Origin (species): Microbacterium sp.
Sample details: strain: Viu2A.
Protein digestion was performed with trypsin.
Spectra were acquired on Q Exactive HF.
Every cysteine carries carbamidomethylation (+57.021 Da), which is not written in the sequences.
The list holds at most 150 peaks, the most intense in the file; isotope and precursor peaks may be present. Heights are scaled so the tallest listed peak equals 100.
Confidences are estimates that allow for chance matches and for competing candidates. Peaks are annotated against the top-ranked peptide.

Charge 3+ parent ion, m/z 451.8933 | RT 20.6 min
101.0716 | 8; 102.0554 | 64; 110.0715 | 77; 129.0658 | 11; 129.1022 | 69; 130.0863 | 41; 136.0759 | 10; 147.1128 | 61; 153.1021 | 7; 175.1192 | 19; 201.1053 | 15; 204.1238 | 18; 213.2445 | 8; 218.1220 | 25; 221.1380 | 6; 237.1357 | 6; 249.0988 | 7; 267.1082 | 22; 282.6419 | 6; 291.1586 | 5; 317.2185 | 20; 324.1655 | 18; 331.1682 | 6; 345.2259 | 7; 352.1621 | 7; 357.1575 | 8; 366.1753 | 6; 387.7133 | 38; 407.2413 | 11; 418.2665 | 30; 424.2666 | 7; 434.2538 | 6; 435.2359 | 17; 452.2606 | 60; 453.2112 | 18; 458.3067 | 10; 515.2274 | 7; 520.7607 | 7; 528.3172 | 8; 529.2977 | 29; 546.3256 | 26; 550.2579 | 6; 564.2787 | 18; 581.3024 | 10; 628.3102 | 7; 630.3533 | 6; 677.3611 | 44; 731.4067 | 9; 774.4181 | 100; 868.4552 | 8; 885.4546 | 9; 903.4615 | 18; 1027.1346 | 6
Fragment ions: 175.1192: y1 | 345.2259: y3 | 458.3067: y4 | 630.3533: y6 | 731.4067: y7 | 868.4552: y8 | 129.0658: b2 | 101.0716: a2 | 110.0715: imm H | 136.0759: imm Y
Possible identities:
  AGGYHHTGDIAVR: 99%
PTMs: none; Theoretical neutral mass: 1352.6585 Da; Bonds covered: 7 of 12; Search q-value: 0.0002; Neutral mass: 1352.658 Da; Residues the ladder does not order: A1-G2, G3-H5, G8-D9, A11-V12
Another precursor seems to contribute: KSVHEPMQTGIK/3 at m/z 452.24, with 147.1128: y1 | 317.2185: y3 | 418.2665: y4 | 452.2606: b4 | 546.3256: y5 | 581.3024: b5 | 677.3611: y6 | 774.4181: y7 | 903.4615: y8